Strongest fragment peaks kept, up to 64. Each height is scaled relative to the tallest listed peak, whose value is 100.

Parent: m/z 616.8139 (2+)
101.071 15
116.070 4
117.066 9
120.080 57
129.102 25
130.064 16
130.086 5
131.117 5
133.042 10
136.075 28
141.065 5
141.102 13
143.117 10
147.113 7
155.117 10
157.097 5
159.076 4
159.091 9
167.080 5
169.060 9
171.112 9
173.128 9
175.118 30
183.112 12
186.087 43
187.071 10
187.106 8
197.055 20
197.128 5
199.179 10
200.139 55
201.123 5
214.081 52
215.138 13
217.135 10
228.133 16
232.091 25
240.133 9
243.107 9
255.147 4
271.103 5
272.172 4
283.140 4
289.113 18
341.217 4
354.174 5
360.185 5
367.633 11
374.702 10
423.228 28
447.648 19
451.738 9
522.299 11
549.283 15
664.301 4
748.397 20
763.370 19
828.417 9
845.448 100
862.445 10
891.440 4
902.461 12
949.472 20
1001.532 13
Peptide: [Carbamidomethyl]-SSGVPPEVFTR
Probability correct: 70%
Neutral mass: 1231.613 Da
Labelled peaks: 117.066 a1, 120.080 F immonium, 129.102 GV-CO internal, 157.097 GV internal, 175.118 y1, 197.128 VP internal, 214.081 b2-H2O, 232.091 b2, 271.103 b3-H2O, 289.113 b3, 374.702 y6 2+, 423.228 y3, 522.299 y4, 748.397 y6, 828.417 y7-NH3, 845.448 y7, 1001.532 y9

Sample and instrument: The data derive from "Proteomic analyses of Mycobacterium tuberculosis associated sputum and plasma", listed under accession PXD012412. The study covers Mycobacterium tuberculosis and Homo sapiens. Proteins digested by filter-aided sample preparation (FASP) with trypsin; shotgun LC-MS/MS on an Ultimate 3000 nano-LC coupled to a Q Exactive mass spectrometer, data-dependent acquisition. Conditions of this sample: extract: FASP tryptic digest. Protease for the digest: trypsin. Fragmentation: HCD; instrument: Q Exactive.